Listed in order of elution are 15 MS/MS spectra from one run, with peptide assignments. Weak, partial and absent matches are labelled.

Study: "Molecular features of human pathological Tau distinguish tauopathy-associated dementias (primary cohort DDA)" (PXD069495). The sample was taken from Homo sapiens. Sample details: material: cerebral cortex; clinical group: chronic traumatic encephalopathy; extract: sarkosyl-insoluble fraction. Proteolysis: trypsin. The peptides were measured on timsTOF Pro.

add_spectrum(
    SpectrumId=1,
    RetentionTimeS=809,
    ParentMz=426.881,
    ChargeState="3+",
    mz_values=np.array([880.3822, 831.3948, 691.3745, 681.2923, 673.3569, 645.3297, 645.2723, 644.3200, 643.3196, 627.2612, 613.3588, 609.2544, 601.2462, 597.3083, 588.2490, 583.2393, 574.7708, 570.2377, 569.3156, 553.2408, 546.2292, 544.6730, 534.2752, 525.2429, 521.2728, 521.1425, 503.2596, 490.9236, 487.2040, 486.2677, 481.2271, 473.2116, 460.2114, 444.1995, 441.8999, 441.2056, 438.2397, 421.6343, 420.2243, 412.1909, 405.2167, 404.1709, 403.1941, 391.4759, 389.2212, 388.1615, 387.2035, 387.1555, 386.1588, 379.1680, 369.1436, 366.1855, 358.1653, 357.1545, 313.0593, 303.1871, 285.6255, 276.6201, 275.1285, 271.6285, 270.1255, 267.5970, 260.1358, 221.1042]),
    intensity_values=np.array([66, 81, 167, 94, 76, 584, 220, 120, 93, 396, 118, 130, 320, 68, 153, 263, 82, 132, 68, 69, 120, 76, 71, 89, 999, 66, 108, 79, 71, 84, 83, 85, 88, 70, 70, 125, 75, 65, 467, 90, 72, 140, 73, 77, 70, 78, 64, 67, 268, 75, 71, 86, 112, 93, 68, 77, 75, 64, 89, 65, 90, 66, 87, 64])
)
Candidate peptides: {"EHHT(-18.01)TGLTWSK": "50%", "EHHTT(-18.01)GLTWSK": "35%"}
Same sequence; the site is what is uncertain.
Matched peaks (first sequence): 221.10 HT(-18.01) internal | 285.63 b(5)-18^2+ | 386.16 b(3)-18 | 403.19 y(3)-17 | 404.17 b(3) | 420.22 y(3) | 438.24 y(8)^2+ | 487.20 b(4) | 503.26 y(4)-18 | 521.27 y(4) | 570.24 b(5)-18 | 588.25 b(5) | 627.26 b(6)-18 | 645.27 b(6) | 673.36 y(6)-18 | 691.37 y(6)

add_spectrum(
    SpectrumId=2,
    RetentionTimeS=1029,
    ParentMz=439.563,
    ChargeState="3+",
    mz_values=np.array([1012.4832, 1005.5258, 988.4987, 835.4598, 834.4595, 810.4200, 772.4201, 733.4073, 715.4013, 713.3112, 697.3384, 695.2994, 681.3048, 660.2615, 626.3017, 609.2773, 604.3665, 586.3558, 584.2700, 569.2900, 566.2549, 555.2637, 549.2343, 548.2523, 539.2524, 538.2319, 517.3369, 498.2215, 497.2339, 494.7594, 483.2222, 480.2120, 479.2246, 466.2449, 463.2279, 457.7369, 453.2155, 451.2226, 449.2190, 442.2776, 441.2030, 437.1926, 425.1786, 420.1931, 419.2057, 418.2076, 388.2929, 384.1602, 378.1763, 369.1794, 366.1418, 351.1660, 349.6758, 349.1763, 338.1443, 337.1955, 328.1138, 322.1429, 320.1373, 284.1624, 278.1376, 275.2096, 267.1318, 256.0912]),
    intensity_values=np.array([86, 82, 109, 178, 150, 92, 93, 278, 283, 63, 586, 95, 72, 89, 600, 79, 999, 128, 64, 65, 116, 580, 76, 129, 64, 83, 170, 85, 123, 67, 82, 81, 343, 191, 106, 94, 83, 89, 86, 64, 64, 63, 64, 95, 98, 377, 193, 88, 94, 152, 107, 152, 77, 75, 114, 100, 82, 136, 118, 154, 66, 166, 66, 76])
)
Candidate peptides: {"SQIGN(-17.03)TESELKK": "50%", "SQ(-17.03)IGNTESELKK": "20%"}
Same sequence; the site is what is uncertain.
Matched peaks (first sequence): 275.21 y(2) | 328.11 N(-17.03)TE internal | 369.18 b(4)-17 | 388.29 y(3) | 466.24 y(8)^2+ | 483.22 b(5) | 494.76 y(9)^2+ | 517.34 y(4) | 566.25 b(6)-18 | 584.27 b(6) | 586.36 y(5)-18 | 604.37 y(5) | 695.30 b(7)-18 | 713.31 b(7) | 715.40 y(6)-18 | 733.41 y(6) | 834.46 y(7) | 988.50 y(9)

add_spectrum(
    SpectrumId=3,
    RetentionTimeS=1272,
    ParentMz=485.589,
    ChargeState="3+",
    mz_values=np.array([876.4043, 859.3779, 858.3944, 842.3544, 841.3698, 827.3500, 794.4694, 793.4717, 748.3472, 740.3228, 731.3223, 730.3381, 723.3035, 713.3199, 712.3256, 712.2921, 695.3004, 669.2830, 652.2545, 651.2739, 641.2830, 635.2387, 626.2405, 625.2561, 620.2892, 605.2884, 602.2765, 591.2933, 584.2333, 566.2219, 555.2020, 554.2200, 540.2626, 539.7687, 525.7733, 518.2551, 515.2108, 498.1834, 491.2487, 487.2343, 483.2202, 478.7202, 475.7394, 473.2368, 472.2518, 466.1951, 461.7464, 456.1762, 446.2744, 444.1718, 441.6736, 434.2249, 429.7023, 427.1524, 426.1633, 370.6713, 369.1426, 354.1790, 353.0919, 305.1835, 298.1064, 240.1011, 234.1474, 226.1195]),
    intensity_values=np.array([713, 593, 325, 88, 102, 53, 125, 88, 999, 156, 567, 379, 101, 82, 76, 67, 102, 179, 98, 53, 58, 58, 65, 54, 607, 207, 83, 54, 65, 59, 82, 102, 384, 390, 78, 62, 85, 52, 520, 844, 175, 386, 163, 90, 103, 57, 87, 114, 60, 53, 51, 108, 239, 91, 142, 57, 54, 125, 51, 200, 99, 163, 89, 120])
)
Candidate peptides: {"QEES(-18.01)QRPIQMVK": "15%", "QEE(-18.01)SQRPIQMVK": "15%", "QE(-18.01)ESQRPIQMVK": "10%"}
Same sequence; the site is what is uncertain.
Matched peaks (first sequence): 240.10 b(2)-18 | 369.14 b(3)-18 | 370.67 b(6)^2+ | 456.18 b(4) | 475.74 b(8)^2+ | 539.77 b(9)^2+ | 566.22 b(5)-18 | 584.23 b(5) | 605.29 b(10)^2+ | 723.30 b(6)-17

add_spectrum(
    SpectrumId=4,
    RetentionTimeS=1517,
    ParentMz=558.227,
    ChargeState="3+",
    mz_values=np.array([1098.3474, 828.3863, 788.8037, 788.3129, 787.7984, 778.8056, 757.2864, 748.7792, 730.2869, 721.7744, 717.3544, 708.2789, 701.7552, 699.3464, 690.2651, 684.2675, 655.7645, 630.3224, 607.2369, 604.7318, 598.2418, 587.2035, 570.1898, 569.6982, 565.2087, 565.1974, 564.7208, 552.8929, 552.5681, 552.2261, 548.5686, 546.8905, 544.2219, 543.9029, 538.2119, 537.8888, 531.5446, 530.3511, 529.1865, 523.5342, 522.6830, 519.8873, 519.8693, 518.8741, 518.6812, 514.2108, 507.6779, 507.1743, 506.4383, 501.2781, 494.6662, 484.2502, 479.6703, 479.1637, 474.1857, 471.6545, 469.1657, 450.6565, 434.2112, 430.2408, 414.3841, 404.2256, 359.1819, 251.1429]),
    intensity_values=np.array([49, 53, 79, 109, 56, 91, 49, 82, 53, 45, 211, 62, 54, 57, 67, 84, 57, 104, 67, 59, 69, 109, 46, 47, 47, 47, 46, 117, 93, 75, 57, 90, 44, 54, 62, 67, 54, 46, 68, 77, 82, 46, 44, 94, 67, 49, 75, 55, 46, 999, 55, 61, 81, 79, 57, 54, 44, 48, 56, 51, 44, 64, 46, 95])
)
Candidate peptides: {"VDNSSLTGESEPQTR plus an iron(III) ion in place of three protons (+52.911 Da), site not determined": "40%"}
Matched peaks: 251.14 y(4)^2+ | 359.18 y(6)^2+ | 404.23 y(3) | 484.25 y(4)-17 | 501.28 y(4) | 529.19 y(9)^2+ | 552.23 precursor-18^3+ | 630.32 y(5) | 699.35 y(6)-18

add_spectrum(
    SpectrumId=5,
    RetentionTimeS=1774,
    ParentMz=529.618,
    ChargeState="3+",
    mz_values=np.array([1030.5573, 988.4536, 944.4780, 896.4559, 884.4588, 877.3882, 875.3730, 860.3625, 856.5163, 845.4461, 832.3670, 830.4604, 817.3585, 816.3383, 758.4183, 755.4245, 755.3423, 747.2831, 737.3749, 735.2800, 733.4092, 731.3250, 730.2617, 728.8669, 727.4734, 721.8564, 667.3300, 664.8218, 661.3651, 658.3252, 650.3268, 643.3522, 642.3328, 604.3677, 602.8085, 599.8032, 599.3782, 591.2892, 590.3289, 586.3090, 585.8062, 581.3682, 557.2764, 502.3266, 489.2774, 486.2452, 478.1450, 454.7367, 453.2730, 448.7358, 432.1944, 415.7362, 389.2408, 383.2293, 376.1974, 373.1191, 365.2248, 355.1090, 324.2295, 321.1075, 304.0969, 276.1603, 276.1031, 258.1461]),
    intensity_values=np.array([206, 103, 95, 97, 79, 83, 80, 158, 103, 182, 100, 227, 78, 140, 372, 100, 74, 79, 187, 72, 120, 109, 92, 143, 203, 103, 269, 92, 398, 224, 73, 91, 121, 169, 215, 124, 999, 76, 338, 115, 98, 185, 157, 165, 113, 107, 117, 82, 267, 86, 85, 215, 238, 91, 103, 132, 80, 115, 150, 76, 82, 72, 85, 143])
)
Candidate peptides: {"(+26.02)-LKEC(+71.04)C(+71.04)DKPLLEK": "25%"}
Matched peaks: 258.15 y(2)-18 | 276.16 y(2) | 324.23 PLL internal | 389.24 y(3) | 432.19 KEC(+71.04) internal | 453.27 PLLE internal | 478.15 EC(+71.04)C(+71.04) internal | 502.33 y(4) | 581.37 y(5)-18 | 591.29 b(9)-17^2+ | 599.38 y(5) | 599.80 b(9)^2+ | 727.47 y(6) | 832.37 a(6) | 860.36 b(6) | 988.45 b(7)

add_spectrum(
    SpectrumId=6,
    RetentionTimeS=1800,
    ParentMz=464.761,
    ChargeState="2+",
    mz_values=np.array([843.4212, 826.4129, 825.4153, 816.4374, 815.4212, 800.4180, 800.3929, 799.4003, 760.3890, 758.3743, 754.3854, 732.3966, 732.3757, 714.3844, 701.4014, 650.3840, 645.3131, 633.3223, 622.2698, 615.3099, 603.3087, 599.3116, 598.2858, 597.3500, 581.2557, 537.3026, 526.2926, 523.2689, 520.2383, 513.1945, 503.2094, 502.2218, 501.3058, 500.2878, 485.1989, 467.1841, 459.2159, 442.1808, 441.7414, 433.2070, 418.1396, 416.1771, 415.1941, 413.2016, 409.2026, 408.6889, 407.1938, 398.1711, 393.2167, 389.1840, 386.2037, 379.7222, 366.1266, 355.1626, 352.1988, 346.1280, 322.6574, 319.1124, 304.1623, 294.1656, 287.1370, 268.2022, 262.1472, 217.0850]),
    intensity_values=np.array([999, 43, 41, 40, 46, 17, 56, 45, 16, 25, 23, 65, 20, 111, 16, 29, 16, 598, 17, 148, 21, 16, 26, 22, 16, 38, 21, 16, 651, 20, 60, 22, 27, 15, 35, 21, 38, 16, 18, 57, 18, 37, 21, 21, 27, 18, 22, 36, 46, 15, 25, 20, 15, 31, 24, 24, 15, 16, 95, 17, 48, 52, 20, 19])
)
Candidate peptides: {"LT(-18.01)VLSEER": "90%"}
Matched peaks: 268.20 a(3) | 287.14 y(2)-17 | 304.16 y(2) | 346.13 SEE internal | 415.19 y(3)-18 | 416.18 y(3)-17 | 433.21 y(3) | 502.22 y(4)-18 | 503.21 y(4)-17 | 520.24 y(4) | 615.31 y(5)-18 | 633.32 y(5) | 714.38 y(6)-18 | 732.40 y(6) | 754.39 b(7) | 815.42 y(7)

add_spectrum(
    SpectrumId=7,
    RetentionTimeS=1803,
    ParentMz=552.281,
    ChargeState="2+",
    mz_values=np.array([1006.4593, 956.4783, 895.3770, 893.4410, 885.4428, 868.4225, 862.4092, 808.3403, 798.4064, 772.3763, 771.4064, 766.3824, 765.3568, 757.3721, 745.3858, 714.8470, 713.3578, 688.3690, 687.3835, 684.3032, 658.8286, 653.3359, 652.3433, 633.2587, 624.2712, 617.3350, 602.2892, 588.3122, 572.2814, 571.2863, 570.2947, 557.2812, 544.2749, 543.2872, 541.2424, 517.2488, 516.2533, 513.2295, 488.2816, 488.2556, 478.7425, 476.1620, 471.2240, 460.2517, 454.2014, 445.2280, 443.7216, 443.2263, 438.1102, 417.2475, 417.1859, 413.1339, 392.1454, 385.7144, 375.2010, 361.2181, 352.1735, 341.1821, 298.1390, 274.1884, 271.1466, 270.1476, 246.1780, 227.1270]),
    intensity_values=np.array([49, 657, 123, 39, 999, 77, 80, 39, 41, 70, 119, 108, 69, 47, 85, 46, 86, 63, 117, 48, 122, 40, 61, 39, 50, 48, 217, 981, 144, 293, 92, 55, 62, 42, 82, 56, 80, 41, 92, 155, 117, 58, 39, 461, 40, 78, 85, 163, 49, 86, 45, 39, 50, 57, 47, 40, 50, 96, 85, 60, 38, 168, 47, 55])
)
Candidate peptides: {"FADT(-18.01)VQGEVR": "50%", "FAD(-18.01)TVQGEVR": "35%"}
Same sequence; the site is what is uncertain.
Matched peaks (first sequence): 274.19 y(2) | 298.14 DT(-18.01)V internal | 385.71 y(7)^2+ | 443.23 y(8)^2+ | 460.25 y(4) | 478.74 y(9)^2+ | 488.26 a(5) | 516.25 b(5) | 570.29 y(5)-18 | 571.29 y(5)-17 | 588.31 y(5) | 684.30 b(7)-17 | 687.38 y(6) | 868.42 y(8)-17 | 885.44 y(8) | 956.48 y(9)

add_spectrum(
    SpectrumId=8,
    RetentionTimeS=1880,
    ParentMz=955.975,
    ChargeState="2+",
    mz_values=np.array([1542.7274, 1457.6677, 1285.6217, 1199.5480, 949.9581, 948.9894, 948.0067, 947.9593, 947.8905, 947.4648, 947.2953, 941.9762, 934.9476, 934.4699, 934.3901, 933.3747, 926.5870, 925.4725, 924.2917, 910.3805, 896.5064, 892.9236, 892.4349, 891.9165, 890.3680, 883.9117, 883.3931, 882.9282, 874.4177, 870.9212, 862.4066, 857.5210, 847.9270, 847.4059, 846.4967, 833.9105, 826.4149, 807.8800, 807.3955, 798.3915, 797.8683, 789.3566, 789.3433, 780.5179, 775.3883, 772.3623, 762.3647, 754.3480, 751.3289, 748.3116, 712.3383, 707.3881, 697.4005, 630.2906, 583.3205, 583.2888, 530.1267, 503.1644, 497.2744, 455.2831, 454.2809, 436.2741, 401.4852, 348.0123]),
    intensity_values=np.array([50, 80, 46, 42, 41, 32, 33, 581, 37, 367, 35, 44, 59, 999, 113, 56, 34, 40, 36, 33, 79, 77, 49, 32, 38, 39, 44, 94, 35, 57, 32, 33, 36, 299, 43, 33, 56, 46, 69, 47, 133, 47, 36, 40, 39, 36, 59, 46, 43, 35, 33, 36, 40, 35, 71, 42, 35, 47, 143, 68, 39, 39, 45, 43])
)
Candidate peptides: {"SPLAQMEEERR(+0.98)EHVAK": "55%", "SPLAQMEEER(+0.98)REHVAK": "15%", "SPLAQ(+0.98)MEEERREHVAK": "15%"}
Same sequence; the site is what is uncertain.
Matched peaks (first sequence): 454.28 y(4) | 497.27 b(5) | 583.32 y(5) | 789.36 b(13)-17^2+ | 797.87 b(13)^2+ | 798.39 y(13)-18^2+ | 807.40 y(13)^2+ | 847.41 b(14)^2+ | 874.42 b(15)-17^2+ | 882.93 b(15)^2+ | 896.51 y(7) | 947.46 precursor-17^2+ | 947.96 precursor-17^2+ M+1 | 1457.67 b(12) | 1542.73 y(12)

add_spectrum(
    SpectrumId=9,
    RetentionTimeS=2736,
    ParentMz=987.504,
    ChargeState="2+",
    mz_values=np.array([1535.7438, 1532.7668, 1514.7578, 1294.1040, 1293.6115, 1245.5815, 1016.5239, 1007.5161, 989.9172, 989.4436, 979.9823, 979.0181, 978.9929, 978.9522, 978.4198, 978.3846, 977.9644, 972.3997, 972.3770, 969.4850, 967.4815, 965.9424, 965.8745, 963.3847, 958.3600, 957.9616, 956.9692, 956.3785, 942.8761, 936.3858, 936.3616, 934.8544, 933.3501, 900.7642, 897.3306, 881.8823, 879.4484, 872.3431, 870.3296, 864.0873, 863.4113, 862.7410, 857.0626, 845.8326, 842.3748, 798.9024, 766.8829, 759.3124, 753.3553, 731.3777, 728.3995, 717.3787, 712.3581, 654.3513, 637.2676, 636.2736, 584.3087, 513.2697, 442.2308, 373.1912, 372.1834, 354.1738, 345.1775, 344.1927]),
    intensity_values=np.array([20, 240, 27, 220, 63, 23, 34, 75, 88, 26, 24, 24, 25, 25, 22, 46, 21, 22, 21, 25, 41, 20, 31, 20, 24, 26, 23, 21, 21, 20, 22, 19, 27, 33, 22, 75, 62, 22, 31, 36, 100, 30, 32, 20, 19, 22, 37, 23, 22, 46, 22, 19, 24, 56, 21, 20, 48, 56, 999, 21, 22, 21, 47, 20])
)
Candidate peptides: {"LPSPTSAPQQPASQAAPPTQ": "90%"}
Matched peaks: 345.18 y(3) | 442.23 y(4) | 513.27 y(5) | 584.31 y(6) | 654.35 b(7) | 712.36 y(7) | 879.45 b(9) | 967.48 y(10) | 978.99 precursor-17^2+ | 1007.52 b(10) | 1514.76 b(16)-18 | 1532.77 b(16)

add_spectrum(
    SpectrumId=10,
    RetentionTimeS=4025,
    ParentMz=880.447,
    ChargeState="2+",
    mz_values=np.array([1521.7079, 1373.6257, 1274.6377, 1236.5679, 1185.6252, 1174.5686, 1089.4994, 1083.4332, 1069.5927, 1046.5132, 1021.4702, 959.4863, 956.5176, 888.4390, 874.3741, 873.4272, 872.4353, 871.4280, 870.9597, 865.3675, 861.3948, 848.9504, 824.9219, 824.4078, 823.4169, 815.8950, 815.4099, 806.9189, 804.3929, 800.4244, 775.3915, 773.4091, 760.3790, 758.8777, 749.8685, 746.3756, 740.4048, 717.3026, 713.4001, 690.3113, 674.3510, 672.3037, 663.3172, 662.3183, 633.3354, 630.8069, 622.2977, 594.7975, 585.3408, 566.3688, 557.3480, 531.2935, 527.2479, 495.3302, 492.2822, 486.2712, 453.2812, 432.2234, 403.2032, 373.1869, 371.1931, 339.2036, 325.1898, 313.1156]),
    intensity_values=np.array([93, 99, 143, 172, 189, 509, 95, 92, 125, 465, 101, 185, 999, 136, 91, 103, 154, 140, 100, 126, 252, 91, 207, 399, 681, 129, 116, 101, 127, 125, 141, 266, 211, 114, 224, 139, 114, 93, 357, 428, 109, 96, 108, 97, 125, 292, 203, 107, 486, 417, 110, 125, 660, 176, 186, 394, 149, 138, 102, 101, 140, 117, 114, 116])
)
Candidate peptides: {"LPQFVQSADLEVQER as its M+1 isotope": "90%"}
Matched peaks: 339.20 b(3) | 373.19 PQF internal | 432.22 y(3) | 486.27 b(4) | 531.29 y(4) | 557.35 a(5) | 585.34 b(5) | 713.40 b(6) | 773.41 y(6) | 800.42 b(7) | 823.42 y(14)^2+ | 870.96 precursor-18^2+ | 871.43 precursor-17^2+ | 888.44 y(7) | 959.49 y(8) | 1046.51 y(9) | 1174.57 y(10)

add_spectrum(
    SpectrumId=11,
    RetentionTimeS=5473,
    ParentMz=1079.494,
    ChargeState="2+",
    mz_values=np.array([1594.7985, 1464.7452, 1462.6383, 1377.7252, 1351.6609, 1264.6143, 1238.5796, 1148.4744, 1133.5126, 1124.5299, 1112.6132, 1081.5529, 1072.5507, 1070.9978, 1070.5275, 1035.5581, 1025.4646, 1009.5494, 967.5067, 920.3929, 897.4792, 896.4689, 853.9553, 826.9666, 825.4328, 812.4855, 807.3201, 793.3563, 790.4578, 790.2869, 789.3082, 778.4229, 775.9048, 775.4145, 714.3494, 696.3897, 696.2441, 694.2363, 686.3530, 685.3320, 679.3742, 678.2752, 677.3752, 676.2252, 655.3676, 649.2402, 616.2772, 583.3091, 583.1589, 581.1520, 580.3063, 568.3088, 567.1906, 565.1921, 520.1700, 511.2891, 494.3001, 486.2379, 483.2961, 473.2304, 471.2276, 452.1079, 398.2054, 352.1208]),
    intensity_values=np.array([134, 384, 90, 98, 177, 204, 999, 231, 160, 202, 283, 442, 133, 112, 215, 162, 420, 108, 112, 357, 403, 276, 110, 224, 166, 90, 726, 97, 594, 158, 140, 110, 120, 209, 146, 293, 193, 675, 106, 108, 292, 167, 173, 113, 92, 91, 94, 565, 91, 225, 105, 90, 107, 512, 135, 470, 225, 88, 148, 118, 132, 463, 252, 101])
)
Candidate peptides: {"GQC(+47.98)DLELINVC(+71.04)NENSLFK": "35%"}
Matched peaks: 452.11 b(4) | 494.30 y(4) | 565.19 b(5) | 676.23 b(6)-18 | 694.24 b(6) | 789.31 b(7)-18 | 790.29 b(7)-17 | 807.32 b(7) | 853.96 y(14)^2+ | 920.39 b(8) | 1025.46 y(8) | 1071.00 precursor-17^2+ | 1124.53 y(9) | 1133.51 b(10) | 1238.58 y(10) | 1351.66 y(11) | 1464.75 y(12)

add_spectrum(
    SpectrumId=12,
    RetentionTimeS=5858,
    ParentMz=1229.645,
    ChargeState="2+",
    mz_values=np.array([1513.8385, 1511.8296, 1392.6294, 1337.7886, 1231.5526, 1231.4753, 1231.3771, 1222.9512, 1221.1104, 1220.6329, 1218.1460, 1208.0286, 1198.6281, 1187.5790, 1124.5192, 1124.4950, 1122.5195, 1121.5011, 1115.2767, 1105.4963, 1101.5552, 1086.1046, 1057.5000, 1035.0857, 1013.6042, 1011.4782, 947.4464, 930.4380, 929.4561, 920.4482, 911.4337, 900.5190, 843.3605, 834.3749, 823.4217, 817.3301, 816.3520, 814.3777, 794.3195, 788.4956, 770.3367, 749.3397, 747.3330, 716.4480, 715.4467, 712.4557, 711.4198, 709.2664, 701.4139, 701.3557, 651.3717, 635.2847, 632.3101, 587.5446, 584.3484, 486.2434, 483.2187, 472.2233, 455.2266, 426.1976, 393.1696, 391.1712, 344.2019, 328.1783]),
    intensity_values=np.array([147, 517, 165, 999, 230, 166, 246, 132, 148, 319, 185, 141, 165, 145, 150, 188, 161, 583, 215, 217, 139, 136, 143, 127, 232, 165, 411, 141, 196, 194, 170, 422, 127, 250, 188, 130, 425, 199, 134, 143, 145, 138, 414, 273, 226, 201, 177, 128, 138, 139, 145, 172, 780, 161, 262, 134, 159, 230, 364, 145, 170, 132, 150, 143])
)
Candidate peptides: {"M(+15.99)AATQIDSLC(+71.04)PQVINAALTLAAR": "80%"}
Matched peaks: 391.17 b(4) | 455.23 b(5)-64 | 472.22 SLC(+71.04)P internal | 632.31 b(6) | 715.45 y(7) | 747.33 b(7) | 816.35 b(8)-18 | 817.33 b(8)-17 | 834.37 b(8) | 900.52 y(9) | 929.46 b(9)-18 | 930.44 b(9)-17 | 947.45 b(9) | 1013.60 y(10) | 1057.50 b(10)-64 | 1121.50 b(10) | 1220.63 precursor-18^2+ | 1221.11 precursor-17^2+ | 1337.79 y(13) | 1511.83 y(14)

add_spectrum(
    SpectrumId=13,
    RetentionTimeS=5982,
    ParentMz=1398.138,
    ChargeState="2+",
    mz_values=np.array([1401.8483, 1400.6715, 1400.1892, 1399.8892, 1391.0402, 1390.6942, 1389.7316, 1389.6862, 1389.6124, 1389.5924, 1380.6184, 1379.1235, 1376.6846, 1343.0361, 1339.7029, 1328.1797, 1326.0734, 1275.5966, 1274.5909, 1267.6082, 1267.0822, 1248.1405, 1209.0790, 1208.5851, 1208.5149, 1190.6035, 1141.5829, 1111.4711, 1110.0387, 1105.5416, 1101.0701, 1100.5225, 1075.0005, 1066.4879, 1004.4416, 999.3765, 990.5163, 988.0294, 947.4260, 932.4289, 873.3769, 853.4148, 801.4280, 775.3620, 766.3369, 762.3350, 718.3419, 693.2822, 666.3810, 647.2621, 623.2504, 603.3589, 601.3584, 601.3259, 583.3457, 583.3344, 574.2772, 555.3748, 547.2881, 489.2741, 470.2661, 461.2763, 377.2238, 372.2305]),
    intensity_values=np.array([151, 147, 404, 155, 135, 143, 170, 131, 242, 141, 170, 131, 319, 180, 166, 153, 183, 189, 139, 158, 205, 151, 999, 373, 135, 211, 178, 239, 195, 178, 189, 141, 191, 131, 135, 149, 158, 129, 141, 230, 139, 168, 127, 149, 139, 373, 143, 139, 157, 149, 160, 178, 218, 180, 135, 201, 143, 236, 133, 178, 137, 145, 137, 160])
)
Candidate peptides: {"IC(+47.98)DPGLTSFEPEALGNLVEGMDFHR": "40%"}
Matched peaks: 574.28 y(4) | 647.26 b(6) | 762.34 y(6) | 873.38 y(7)-18 | 1066.49 y(19)-17^2+ | 1075.00 y(19)^2+ | 1111.47 b(10) | 1208.51 b(11) | 1208.59 y(22)^2+ | 1209.08 y(22)^2+ M+1 | 1274.59 y(11) | 1275.60 y(11) M+1 | 1389.61 precursor-17^2+

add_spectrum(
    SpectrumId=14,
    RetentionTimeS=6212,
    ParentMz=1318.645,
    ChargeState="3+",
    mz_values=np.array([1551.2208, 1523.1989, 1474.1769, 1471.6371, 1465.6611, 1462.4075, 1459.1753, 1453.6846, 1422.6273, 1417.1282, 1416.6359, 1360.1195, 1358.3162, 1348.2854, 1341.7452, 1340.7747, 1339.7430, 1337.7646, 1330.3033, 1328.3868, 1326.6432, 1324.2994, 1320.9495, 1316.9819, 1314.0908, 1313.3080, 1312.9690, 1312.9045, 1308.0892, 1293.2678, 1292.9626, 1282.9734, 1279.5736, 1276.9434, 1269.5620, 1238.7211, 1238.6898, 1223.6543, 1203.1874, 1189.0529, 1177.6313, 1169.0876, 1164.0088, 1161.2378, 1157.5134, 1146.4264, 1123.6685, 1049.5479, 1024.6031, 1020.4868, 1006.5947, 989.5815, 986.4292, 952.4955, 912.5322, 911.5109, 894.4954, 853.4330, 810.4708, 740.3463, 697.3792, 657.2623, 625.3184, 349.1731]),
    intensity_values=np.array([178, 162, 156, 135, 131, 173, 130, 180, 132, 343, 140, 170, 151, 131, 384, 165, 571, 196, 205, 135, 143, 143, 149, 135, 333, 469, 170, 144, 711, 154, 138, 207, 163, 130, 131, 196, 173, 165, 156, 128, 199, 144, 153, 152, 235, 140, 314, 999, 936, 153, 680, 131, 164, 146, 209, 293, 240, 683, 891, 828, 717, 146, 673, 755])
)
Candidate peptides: {"EGGVQLLLTIVDTPGFGDAVDNSNC(+71.04)W(+3.99)QPVIDYIDSK": "35%"}
Matched peaks: 349.17 y(3) | 625.32 y(5) | 697.38 b(7) | 740.35 y(6) | 810.47 b(8) | 853.43 y(7) | 894.50 b(9)-17 | 911.51 b(9) | 952.50 y(8) | 986.43 y(16)^2+ | 1006.59 b(10)-18 | 1024.60 b(10) | 1049.55 y(9) | 1123.67 b(11) | 1157.51 y(20)^2+ | 1238.69 b(12) | 1308.09 y(23)^2+ | 1312.97 precursor-17^3+ | 1313.31 precursor-17^3+ M+1 | 1339.74 b(13) | 1465.66 y(26)^2+

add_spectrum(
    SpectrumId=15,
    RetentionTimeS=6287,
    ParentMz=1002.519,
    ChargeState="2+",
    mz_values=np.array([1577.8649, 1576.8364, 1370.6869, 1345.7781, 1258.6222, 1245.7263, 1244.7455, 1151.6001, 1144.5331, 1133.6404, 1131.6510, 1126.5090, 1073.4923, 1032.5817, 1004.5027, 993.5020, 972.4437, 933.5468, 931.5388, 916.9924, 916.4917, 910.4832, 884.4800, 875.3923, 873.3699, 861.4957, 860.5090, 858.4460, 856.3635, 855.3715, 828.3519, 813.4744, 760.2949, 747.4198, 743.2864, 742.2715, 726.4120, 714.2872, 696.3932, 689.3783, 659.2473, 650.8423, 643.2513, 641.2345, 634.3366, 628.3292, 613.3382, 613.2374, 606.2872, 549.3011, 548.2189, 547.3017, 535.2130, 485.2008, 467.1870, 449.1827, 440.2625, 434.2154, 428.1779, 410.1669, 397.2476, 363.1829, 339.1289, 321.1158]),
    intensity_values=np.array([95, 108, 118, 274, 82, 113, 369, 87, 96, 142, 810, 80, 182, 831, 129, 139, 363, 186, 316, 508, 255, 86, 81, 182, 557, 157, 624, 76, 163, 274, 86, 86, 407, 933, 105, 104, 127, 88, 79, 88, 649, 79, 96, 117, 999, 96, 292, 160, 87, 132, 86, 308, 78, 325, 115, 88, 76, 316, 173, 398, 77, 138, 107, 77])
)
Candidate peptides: {"DGPSAGC(+71.04)TIVTALLSLAMGR": "99%"}
Matched peaks: 339.13 b(4)-18 | 363.18 y(3) | 410.17 b(5)-18 | 428.18 b(5) | 434.22 y(4) | 467.19 b(6)-18 | 485.20 b(6) | 547.30 y(5) | 634.34 y(6) | 641.23 b(7)-18 | 659.25 b(7) | 742.27 b(8)-18 | 747.42 y(7) | 760.29 b(8) | 855.37 b(9)-18 | 860.51 y(8) | 873.37 b(9) | 916.49 y(18)^2+ | 916.99 y(18)^2+ M+1 | 931.54 y(9) | 972.44 b(10) | 993.50 precursor-18^2+ | 1032.58 y(10) | 1073.49 b(11) | 1126.51 b(12)-18 | 1131.65 y(11) | 1144.53 b(12) | 1244.75 y(12) | 1345.78 y(13) | 1370.69 b(14) | 1576.84 y(15)